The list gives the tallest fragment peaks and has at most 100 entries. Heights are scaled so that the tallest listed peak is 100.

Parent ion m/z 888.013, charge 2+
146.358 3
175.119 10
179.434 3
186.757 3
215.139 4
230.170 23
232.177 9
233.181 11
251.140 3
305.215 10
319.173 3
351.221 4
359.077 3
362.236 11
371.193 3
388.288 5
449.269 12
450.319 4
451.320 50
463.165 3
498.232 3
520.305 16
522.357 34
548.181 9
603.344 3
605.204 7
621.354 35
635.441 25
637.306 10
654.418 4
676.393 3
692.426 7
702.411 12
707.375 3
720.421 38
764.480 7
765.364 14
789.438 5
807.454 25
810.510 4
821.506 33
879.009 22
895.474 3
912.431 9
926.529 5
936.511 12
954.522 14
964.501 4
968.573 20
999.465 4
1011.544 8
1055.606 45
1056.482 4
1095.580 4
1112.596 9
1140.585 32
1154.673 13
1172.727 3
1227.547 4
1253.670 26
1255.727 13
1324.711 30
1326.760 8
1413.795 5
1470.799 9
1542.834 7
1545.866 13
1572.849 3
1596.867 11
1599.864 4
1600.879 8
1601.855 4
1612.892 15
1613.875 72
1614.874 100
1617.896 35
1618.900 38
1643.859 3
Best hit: (+304.21)-GSATVSFGELAK(+304.21)
Assignment confidence: 99%
Other candidates: n/a
Molecular formula: C67[13C]14H133N15[15N]4O24; From protein: Arginine-hydroxylase NDUFAF5, mitochondrial (Ndufaf5, A2APY7); Location: 322-333; Observed mass: 1774.011 Da; Residues the ladder does not order: none
Fragment ions: 305.215 -> whole tag, 362.236 -> b1, 371.193 -> int(GELA), 449.269 -> b2, 451.320 -> y1, 520.305 -> b3, 522.357 -> y2, 603.344 -> b4-H2O, 621.354 -> b4, 635.441 -> y3, 692.426 -> a5, 702.411 -> b5-H2O, 720.421 -> b5, 764.480 -> y4, 789.438 -> b6-H2O, 807.454 -> b6, 821.506 -> y5, 879.009 -> p-H2O++, 926.529 -> a7, 936.511 -> b7-H2O, 954.522 -> b7, 968.573 -> y6, 1011.544 -> b8, 1055.606 -> y7, 1112.596 -> a9, 1140.585 -> b9, 1154.673 -> y8, 1253.670 -> b10, 1255.727 -> y9, 1324.711 -> b11, 1326.760 -> y10, 1413.795 -> y11

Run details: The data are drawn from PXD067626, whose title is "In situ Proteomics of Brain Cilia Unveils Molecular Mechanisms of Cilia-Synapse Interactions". The material is from Mus musculus. Protease for the digest: trypsin. Precursors were fragmented using HCD.